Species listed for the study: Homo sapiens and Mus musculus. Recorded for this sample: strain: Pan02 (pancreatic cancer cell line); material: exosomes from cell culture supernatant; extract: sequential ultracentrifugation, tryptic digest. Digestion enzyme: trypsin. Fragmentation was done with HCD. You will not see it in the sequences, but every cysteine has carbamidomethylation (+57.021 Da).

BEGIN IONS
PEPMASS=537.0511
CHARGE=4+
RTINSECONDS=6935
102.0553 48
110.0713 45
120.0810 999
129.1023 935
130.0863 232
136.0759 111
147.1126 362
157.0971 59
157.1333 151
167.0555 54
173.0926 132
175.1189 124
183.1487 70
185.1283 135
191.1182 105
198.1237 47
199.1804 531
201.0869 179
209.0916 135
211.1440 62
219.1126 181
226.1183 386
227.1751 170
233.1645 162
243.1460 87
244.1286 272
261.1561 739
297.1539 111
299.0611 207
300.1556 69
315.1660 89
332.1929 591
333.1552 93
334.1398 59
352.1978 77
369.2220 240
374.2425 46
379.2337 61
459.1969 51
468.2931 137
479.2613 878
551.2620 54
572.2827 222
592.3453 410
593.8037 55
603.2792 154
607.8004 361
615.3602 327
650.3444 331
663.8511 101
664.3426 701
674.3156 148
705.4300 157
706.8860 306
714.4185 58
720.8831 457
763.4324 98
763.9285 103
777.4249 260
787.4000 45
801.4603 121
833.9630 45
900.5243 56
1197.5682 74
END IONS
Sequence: IINDREMRDAIILIFANK (99%)
Molecular formula: C95H161N27O27S
Mass error: -1.1 ppm
Bond coverage: 10 of 17
Organism: Homo sapiens
Observed mass: 2144.175 Da
Order not fixed by the main ion series: N3-D9
Fragment annotation:
147.1126  y1
261.1561  y2
332.1929  y3
479.2613  y4
592.3453  y5
705.4300  y6
227.1751  b2
572.2827  b9++
607.8004  b10++
664.3426  b11++
720.8831  b12++
777.4249  b13++
833.9630  b14++
129.1023  y1-H2O
130.0863  y1-NH3
243.1460  y2-H2O
244.1286  y2-NH3
315.1660  y3-NH3
1197.5682  b10-NH3
199.1804  a2
157.1333  int(AI-CO)
185.1283  int(AI)
191.1182  int(FA-CO)
219.1126  int(FA)
300.1556  int(DAI)
333.1552  int(FAN)
374.2425  int(LIF)
102.0553  imm(E)
120.0810  imm(F)